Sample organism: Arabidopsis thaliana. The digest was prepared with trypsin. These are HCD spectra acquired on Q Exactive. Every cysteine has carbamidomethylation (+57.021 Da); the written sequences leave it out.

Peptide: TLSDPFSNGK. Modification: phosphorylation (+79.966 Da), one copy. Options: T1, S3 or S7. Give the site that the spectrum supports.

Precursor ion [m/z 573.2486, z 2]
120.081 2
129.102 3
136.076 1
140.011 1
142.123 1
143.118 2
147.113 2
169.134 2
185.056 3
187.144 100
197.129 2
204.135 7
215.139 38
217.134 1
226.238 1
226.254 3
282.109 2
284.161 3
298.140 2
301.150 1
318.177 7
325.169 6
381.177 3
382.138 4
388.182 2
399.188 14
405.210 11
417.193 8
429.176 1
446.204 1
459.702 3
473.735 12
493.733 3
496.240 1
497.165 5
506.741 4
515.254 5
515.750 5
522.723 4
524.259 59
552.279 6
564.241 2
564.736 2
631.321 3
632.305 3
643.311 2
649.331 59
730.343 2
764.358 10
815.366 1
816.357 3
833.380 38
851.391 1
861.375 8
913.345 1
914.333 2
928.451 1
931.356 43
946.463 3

With the modification at S3, the peptide reads TLS[+79.9663]DPFSNGK. The fragment evidence, b(2) at 215.139, y(9)++ at 522.723 and y(8) at 931.356, agrees with S3 but not with T1. With the modification on S3 there is a fit to y(4) at 405.210, y(6) at 649.331 and y(7) at 764.358; with it on S7 there is not.

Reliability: 99%
Peaks accounted for: imm(F) at 120.081 | y(1)-H2O at 129.102 | y(1) at 147.113 | a(2) at 187.144 | b(2)-H2O at 197.129 | y(2) at 204.135 | b(2) at 215.139 | b(3)-H3PO4 at 284.161 | y(3)-NH3 at 301.150 | y(3) at 318.177 | y(6)++ at 325.169 | b(3) at 382.138 | y(4)-NH3 at 388.182 | b(4)-H3PO4 at 399.188 | y(4) at 405.210 | y(8)-H3PO4++ at 417.193 | int(PFSN) at 446.204 | y(9)-H3PO4++ at 473.735 | b(5)-H3PO4 at 496.240 | b(4) at 497.165 | y(9)++ at 522.723 | parent-H3PO4++ at 524.259 | y(5) at 552.279 | parent-H2O++ at 564.241 | parent-NH3++ at 564.736 | y(6)-H2O at 631.321 | y(6)-NH3 at 632.305 | b(6)-H3PO4 at 643.311 | y(6) at 649.331 | b(7)-H3PO4 at 730.343 | y(7) at 764.358 | y(8)-H3PO4 at 833.380 | y(8)-H2O at 913.345 | y(8)-NH3 at 914.333 | y(8) at 931.356 | y(9)-H3PO4 at 946.463